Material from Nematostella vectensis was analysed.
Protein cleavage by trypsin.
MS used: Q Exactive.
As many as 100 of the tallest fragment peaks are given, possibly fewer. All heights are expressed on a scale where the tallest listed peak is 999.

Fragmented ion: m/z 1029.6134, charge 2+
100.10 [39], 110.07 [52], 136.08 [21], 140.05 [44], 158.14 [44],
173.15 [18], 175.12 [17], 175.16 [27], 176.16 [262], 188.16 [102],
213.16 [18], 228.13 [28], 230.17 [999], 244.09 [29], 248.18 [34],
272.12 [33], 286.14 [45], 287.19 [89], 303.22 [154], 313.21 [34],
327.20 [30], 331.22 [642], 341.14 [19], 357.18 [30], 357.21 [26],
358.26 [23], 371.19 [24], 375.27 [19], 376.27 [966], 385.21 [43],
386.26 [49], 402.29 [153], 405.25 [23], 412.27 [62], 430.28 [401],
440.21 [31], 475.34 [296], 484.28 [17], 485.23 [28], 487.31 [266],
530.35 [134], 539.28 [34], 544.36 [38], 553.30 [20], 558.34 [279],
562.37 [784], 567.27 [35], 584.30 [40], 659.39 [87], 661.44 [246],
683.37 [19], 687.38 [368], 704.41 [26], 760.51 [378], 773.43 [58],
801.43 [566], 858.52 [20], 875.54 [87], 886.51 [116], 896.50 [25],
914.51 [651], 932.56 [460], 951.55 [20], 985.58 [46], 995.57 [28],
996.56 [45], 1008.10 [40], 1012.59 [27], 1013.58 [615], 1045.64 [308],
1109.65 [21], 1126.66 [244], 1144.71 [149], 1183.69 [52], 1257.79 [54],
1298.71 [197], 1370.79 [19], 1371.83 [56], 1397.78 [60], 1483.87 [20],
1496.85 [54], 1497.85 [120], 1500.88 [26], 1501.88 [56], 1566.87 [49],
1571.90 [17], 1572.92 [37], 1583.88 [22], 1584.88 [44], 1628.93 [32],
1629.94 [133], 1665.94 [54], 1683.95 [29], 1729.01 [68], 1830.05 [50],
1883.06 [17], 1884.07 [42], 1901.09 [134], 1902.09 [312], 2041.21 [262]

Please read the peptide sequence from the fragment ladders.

The precursor has m/z 1029.6134 and charge 2+, which gives a neutral mass of 2057.212 Da.

y ions read from the C-terminal end; the starting point is water plus a proton (19.018):
y1 376.27: +357.25 = K(+229.16)
y2 475.34: +99.07 = V
y3 562.37: +87.03 = S
y4 661.44: +99.07 = V
y5 760.51: +99.07 = V
y6 875.54: +115.03 = D
y7 932.56: +57.02 = G
y8 1045.64: +113.08 = L/I
y9 1144.71: +99.07 = V
y10 1257.79: +113.08 = L/I
y11 1371.83: +114.04 = N
y12 1500.88: +129.05 = E
y 1628.93: +128.05 = a mass that would fit Q, or A + G
From the last y ion to the intact peptide (MH+): 429.29 = a mass that would fit L/I + S, or T + V, after taking off the terminal +229.16

The b series is read from the N-terminus and starts from a proton (1.007):
b1 331.22: +330.21 = T with the terminal +229.16
b2 430.28: +99.06 = V
b3 487.31: +57.03 = G
b4 558.34: +71.03 = A
b5 687.38: +129.04 = E
b6 801.43: +114.05 = N
b7 914.51: +113.08 = L/I
b8 1013.58: +99.07 = V
b9 1126.66: +113.08 = L/I
b10 1183.69: +57.03 = G
b11 1298.71: +115.02 = D
b12 1397.78: +99.07 = V
b13 1496.85: +99.07 = V
b14 1583.88: +87.03 = S
How far from the last b ion to MH+ minus water? 456.33 = a mass that would fit K(+229.16) + V

The assignment is [TMT6plex]-TVGAENLVIGDVVSVK[TMT6plex], and calculation gives its mass as 2057.214 Da. The mass differences alone cannot distinguish L from I.

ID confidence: secure
Peak assignments:
m/z 376.27: y1 +K[TMT6plex]
m/z 475.34: y2 +V
m/z 562.37: y3 +S
m/z 661.44: y4 +V
m/z 760.51: y5 +V
m/z 875.54: y6 +D
m/z 932.56: y7 +G
m/z 1045.64: y8 +I
m/z 1144.71: y9 +V
m/z 1257.79: y10 +L
m/z 1371.83: y11 +N
m/z 1500.88: y12 +E
m/z 1628.93: y14 +GA
m/z 331.22: b1 +[TMT6plex]-T
m/z 430.28: b2 +V
m/z 487.31: b3 +G
m/z 558.34: b4 +A
m/z 687.38: b5 +E
m/z 801.43: b6 +N
m/z 914.51: b7 +L
m/z 1013.58: b8 +V
m/z 1126.66: b9 +I
m/z 1183.69: b10 +G
m/z 1298.71: b11 +D
m/z 1397.78: b12 +V
m/z 1496.85: b13 +V
m/z 1583.88: b14 +S
m/z 358.26: y1-18
m/z 544.36: y3-18
m/z 858.52: y6-17
m/z 412.27: b2-18
m/z 896.50: b7-18
m/z 995.57: b8-18
m/z 996.56: b8-17
m/z 1109.65: b9-17
m/z 303.22: a1
m/z 402.29: a2
m/z 530.35: a4
m/z 659.39: a5
m/z 773.43: a6
m/z 886.51: a7
m/z 985.58: a8
m/z 213.16: internal LV
m/z 228.13: internal NL
m/z 244.09: internal EN
m/z 272.12: internal GDV
m/z 286.14: internal IGD
m/z 327.20: internal NLV
m/z 357.18: internal ENL
m/z 371.19: internal GDVV
m/z 385.21: internal VIGD
m/z 230.17: cleaved tag